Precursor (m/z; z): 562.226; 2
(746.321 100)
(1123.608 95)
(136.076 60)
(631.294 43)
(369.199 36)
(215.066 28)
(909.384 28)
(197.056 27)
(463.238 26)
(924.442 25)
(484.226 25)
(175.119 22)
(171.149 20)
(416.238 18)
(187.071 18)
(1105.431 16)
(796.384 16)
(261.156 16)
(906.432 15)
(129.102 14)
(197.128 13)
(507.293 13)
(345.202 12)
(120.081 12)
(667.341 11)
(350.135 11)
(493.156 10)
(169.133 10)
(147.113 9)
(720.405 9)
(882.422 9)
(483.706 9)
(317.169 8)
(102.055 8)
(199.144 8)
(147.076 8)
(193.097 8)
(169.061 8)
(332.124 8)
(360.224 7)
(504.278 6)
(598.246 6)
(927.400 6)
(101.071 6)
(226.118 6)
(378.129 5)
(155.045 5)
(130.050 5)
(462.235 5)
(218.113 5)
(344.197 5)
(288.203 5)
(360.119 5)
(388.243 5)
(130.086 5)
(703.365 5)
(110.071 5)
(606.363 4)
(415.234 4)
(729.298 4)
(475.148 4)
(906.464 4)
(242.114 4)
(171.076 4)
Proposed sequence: [Acetyl]-DGYDFDGHR
ID confidence: fairly high, 85%
Modified residues: acetylation on the N-terminus | Molecular formula: C48H62N14O18 | Calculated monoisotopic mass: 1122.4367 Da | Explained intensity: 48% | Cleavages seen: 7 of 8 | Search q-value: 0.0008 | Neutral mass: 1122.437 Da
Annotated peaks: 746.321 is y6, 136.076 is imm Y, 631.294 is y5, 369.199 is y3, 215.066 is b2, 909.384 is y7, 197.056 is b2-H2O, 484.226 is y4, 175.119 is y1, 187.071 is a2, 120.081 is imm F, 350.135 is a3, 493.156 is b4, 483.706 is y8++, 378.129 is b3, 130.050 is a1, 360.119 is b3-H2O, 110.071 is imm H, 729.298 is y6-NH3, 475.148 is b4-H2O

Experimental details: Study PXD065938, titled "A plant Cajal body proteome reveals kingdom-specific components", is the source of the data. The material is from Nicotiana benthamiana. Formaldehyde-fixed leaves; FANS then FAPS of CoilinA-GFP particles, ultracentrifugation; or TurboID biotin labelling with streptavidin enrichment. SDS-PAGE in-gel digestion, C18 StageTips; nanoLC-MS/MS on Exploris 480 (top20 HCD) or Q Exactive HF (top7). The sample: material: leaf nuclear fractions and isolated Cajal bodies; extract: fluorescence-activated sorted nuclei and particles, crosslink reversed; method: label-free, Orbitrap Exploris 480, top20 HCD; pooled peak list. Protease for the digest: trypsin. Note that fragments of known charge are reported as if singly charged.